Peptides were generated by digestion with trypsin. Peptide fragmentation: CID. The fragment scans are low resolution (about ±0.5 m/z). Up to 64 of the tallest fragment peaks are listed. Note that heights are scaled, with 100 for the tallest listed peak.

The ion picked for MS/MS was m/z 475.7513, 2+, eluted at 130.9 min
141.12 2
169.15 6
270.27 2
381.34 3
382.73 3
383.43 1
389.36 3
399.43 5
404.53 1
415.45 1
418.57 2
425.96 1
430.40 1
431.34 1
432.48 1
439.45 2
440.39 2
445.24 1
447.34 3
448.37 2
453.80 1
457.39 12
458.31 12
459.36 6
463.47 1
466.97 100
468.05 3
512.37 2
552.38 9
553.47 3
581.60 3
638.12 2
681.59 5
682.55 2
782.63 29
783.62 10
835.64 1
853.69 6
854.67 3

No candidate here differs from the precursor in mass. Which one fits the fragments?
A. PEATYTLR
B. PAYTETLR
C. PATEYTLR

PATEYTLR, candidate C. Matches among the b and y ions: 4 for A, 4 for B and 8 for C.

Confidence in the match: 99%
Peak assignments: precursor-H2O++ (466.97), y6 (782.63), y6 M+1 (783.62), y4 (552.38), y7 (853.69), b2 (169.15), y5 (681.59), b4 (399.43), y3 (389.36), y7 M+1 (854.67), y4 M+1 (553.47), b4-H2O (381.34), y5 M+1 (682.55)